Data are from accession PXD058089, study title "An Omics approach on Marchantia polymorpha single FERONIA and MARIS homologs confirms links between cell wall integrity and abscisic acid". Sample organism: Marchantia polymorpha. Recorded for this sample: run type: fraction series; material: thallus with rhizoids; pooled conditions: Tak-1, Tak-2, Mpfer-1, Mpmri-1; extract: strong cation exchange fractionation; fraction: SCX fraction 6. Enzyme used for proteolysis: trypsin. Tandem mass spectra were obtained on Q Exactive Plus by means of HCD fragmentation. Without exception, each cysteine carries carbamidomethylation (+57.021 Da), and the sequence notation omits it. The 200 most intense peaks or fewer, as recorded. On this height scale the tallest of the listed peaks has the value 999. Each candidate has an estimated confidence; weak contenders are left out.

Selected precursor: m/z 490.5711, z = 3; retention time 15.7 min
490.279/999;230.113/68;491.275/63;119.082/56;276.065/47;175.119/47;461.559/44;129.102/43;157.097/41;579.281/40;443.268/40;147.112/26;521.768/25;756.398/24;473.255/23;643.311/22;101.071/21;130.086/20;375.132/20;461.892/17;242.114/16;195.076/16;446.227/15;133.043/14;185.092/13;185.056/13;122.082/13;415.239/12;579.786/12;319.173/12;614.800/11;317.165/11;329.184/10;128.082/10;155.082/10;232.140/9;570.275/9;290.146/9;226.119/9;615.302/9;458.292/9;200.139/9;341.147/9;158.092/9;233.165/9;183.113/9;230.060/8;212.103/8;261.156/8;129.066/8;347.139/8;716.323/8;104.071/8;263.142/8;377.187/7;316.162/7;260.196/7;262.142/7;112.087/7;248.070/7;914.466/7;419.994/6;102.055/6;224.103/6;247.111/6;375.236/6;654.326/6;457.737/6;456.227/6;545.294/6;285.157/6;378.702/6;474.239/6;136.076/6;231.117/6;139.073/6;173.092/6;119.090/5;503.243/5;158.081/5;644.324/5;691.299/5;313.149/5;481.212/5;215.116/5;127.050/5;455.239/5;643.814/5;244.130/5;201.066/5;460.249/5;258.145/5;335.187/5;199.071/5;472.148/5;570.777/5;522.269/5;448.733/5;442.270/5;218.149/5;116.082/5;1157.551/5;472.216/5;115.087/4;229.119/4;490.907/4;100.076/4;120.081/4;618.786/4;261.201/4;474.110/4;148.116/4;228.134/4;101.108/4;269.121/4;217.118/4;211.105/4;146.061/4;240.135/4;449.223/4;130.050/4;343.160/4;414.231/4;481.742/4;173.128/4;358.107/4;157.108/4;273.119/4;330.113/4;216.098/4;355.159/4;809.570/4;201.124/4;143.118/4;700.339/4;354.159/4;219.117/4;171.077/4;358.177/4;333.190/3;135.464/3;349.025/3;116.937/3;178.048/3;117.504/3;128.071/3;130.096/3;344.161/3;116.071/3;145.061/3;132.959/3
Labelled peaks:
m/z 147.11: y1
m/z 262.14: y2
m/z 503.24: y5
m/z 756.40: y7
m/z 378.70: y7^2+
m/z 914.47: y9
m/z 457.74: y9^2+
m/z 521.77: y11^2+
m/z 1157.55: y12
m/z 579.28: y12^2+
m/z 614.80: y13^2+
m/z 643.31: y14^2+
m/z 461.56: y15^3+
m/z 185.09: b2
m/z 242.11: b3
m/z 313.15: b4
m/z 129.10: y1-H2O
m/z 130.09: y1-NH3
m/z 244.13: y2-H2O
m/z 448.73: y9-H2O^2+
m/z 449.22: y9-NH3^2+
m/z 570.28: y12-H2O^2+
m/z 224.10: b3-H2O
m/z 157.10: a2
m/z 285.16: a4
m/z 212.10: internal AGT-H2O
m/z 226.12: internal PGA
m/z 230.11: internal AGT
m/z 341.15: internal PGAN(+0.98)
m/z 101.11: immonium K
m/z 112.09: immonium R-NH3
m/z 148.12: y1 13C
m/z 231.12: internal AGT 13C
m/z 461.89: y15^3+ 13C
m/z 522.27: y11^2+ 13C
m/z 570.78: y12-H2O^2+ 13C
m/z 579.79: y12^2+ 13C
m/z 615.30: y13^2+ 13C
m/z 643.81: y14^2+ 13C
Candidate peptides:
1. SPGAN(+0.98)GAGTPRPGSDK [99%]
Modified residues: deamidation on N5
Precursor error: +0.6 ppm
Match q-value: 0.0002
Measured neutral mass: 1468.691 Da